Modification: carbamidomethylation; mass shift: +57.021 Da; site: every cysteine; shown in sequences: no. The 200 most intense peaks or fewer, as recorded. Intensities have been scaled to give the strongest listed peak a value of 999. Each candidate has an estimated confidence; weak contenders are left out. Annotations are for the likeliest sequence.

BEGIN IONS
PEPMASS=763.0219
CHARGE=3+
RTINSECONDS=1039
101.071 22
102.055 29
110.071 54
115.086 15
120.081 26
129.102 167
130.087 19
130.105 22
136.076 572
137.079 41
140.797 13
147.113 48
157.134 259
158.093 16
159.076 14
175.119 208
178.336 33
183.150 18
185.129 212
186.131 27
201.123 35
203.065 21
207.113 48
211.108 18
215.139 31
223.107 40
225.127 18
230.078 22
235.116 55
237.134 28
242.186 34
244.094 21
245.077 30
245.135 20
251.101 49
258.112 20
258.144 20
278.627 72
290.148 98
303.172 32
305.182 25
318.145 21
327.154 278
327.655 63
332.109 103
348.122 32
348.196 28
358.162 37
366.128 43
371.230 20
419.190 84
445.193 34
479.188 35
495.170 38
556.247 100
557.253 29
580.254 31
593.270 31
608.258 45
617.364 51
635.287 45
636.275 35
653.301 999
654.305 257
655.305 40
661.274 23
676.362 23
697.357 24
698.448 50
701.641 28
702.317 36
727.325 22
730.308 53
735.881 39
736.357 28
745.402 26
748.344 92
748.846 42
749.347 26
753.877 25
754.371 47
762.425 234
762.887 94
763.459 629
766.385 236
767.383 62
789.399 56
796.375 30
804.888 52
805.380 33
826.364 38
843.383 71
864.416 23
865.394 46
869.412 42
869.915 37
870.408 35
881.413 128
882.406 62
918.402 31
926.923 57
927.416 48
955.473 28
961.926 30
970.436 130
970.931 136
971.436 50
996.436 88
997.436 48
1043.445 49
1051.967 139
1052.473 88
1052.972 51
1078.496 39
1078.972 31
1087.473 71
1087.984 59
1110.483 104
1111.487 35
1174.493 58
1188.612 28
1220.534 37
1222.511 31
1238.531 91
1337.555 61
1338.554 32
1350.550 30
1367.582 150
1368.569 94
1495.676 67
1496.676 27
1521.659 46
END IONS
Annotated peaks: 175.119 [y1], 290.148 [y2], 419.190 [y3], 556.247 [y4], 278.627 [y4++], 653.301 [y5], 327.154 [y5++], 766.385 [y6], 881.413 [y7], 996.436 [y8], 1110.483 [y9], 1238.531 [y10], 1367.582 [y11], 1495.676 [y12], 748.344 [y12++], 804.888 [y13++], 869.412 [y14++], 926.923 [y15++], 970.436 [y16++], 1051.967 [y17++], 185.129 [b2], 348.196 [b3], 1521.659 [b13], 158.093 [y1-NH3], 635.287 [y5-H2O], 636.275 [y5-NH3], 318.145 [y5-H2O++], 1220.534 [y10-H2O], 1350.550 [y11-NH3], 796.375 [y13-NH3++], 918.402 [y15-NH3++], 961.926 [y16-NH3++], 1043.445 [y17-NH3++], 1078.972 [y18-NH3++], 157.134 [a2], 203.065 [internal SD], 223.107 [internal YS-CO], 230.078 [internal ND], 242.186 [internal LK], 245.077 [internal DE], 251.101 [internal YS], 258.144 [internal KE], 332.109 [internal SDE], 348.122 [internal YSD-H2O], 358.162 [internal DEL], 366.128 [internal YSD], 371.230 [internal ELK], 445.193 [internal SDEL], 479.188 [internal PHED], 495.170 [internal YSDE], 101.071 [imm. Q], 102.055 [imm. E], 110.071 [imm. H], 136.076 [imm. Y], 137.079 [imm. Y M+1], 186.131 [b2 M+1], 327.655 [y5++ M+1], 557.253 [y4 M+1], 654.305 [y5 M+1], 655.305 [y5 M+2], 748.846 [y12++ M+1], 749.347 [y12++ M+2], 767.383 [y6 M+1], 869.915 [y14++ M+1], 927.416 [y15++ M+1], 970.931 [y16++ M+1], 971.436 [y16++ M+2], 997.436 [y8 M+1], 1052.473 [y17++ M+1], 1052.972 [y17++ M+2], 1111.487 [y9 M+1], 1496.676 [y12 M+1]
Proposed peptides:
1) LAYSDELKEQNDDIPHEDR (confidence 99%)
Modifications: none | Chemical formula: C96H147N27O38 | Monoisotopic mass: 2286.0400 Da | Error: +1.7 ppm | Observed mass: 2286.044 Da

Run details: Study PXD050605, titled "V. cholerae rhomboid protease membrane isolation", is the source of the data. The analysed material came from Vibrio cholerae O1 biovar El Tor str. N16961. Experimental condition: strain: N16961; material: membrane fraction; fraction: gel band 10. The digestion used trypsin. Spectrometer: Orbitrap Fusion Lumos.